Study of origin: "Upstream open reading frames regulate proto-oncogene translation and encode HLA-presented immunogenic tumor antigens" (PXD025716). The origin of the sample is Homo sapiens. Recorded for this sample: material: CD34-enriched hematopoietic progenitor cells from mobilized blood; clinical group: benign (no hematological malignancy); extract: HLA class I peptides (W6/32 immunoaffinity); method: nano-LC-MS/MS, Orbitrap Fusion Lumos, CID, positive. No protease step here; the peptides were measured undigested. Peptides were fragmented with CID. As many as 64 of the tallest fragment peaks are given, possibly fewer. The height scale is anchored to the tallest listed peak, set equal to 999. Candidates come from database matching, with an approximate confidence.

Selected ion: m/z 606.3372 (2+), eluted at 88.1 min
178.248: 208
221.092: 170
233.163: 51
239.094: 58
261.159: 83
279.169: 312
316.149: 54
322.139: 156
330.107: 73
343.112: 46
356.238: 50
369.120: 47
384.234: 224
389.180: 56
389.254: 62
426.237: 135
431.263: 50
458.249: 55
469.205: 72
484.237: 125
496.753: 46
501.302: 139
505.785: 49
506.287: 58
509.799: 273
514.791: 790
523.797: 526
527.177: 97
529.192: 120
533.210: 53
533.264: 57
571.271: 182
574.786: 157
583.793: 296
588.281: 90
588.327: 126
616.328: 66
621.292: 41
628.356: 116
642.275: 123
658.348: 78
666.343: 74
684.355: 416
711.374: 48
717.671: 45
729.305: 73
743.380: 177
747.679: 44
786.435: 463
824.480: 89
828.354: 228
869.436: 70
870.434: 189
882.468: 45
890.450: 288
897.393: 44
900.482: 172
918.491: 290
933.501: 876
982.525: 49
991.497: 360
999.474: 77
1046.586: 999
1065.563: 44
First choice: KTLGTDGLFLF
Reliability: high
Modifications: none
Molecular formula: C58H90N12O16
Calculated monoisotopic mass: 1210.6598 Da
Precursor error: +0.1 ppm
Protein match: Selenoprotein N (SELENON, Q9NZV5)
What each peak is: 1046.586 [b10], 933.501 [b9], 514.791 [b10-H2O(2+)], 523.797 [b10(2+)], 786.435 [b8], 279.169 [y2], 501.302 [b5], 426.237 [y3], 261.159 [y2-H2O], 869.436 [y8], 616.328 [b6], 458.249 [b9-H2O(2+)], 431.263 [GLFL internal], 982.525 [y9], 711.374 [y6], 1065.563 [y10-H2O]